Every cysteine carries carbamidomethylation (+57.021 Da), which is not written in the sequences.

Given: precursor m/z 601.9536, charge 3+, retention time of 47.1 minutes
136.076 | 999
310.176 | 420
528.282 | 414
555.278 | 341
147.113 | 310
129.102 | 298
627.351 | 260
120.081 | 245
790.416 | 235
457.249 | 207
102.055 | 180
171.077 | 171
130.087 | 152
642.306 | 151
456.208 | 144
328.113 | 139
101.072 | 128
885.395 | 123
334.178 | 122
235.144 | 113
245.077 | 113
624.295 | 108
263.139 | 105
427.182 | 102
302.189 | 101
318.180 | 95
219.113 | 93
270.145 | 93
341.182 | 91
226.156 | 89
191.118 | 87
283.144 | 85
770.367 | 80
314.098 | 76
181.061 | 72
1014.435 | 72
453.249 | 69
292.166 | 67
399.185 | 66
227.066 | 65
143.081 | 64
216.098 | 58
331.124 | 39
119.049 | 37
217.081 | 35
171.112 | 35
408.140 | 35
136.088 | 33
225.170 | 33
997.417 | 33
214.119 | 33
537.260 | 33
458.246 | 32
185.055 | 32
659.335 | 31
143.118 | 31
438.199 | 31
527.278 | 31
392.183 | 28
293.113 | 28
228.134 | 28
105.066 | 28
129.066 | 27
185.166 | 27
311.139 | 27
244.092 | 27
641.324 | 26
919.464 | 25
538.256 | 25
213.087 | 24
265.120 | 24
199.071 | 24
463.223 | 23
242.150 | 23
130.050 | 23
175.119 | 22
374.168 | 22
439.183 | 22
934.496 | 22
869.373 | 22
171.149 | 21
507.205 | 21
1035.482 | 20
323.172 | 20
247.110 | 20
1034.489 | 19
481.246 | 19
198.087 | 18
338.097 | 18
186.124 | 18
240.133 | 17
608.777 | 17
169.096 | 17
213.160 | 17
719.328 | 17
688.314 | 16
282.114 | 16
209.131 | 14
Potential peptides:
- KPDDVSQDEYVAFYK, secure, 99%
Mods: none
Monoisotopic mass: 1802.8363 Da
Precursor mass error: +1.5 ppm
Matched intensity: 82%
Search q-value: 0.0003
Source protein: Heat shock protein 90 (Q5DK78)
Position in protein: 252-266
Measured neutral mass: 1802.839 Da
Matched peaks:
mz,ion
136.076,immonium Y
310.176,y2
528.282,y4
555.278,b5
147.113,y1
129.102,y1-18
627.351,y5
120.081,immonium F
790.416,y6
457.249,y3
102.055,immonium E
130.087,y1-17
642.306,b6
456.208,b4
328.113,internal PDD
101.072,immonium Q
885.395,b8
334.178,internal YVA
235.144,internal YV-28
245.077,internal DE
624.295,b6-18
263.139,internal YV
427.182,internal PDDV
318.180,internal VAF
219.113,internal AF
341.182,b3
226.156,b2
191.118,internal AF-28
283.144,internal FY-28
770.367,b7
1014.435,b9
292.166,y2-18
227.066,internal DE-18
216.098,internal SQ
331.124,internal SQD
217.081,internal DE-28
171.112,internal VA
408.140,internal DEY
997.417,b9-17
537.260,b5-18
143.118,internal VA-28
438.199,b4-18
392.183,internal EYV
293.113,internal EY
105.066,b2-17(2+)
311.139,internal FY
244.092,internal QD
919.464,y7
538.256,b5-17
213.087,internal PD
265.120,internal EY-28
439.183,b4-17
323.172,b3-18
1034.489,y8
481.246,internal YVAF
198.087,internal SQ-18
209.131,b2-17

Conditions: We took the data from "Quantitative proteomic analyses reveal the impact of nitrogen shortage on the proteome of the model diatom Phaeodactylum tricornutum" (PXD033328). Taxonomy: Phaeodactylum tricornutum. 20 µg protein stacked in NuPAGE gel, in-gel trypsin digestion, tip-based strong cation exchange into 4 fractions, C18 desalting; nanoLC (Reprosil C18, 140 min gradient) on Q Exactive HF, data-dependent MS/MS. Experimental condition: strain: Pt1 CCMP2561; material: cells; time: 7 days. Enzyme used for proteolysis: trypsin. The measurements used Q Exactive HF as the mass spectrometer and HCD for fragmentation.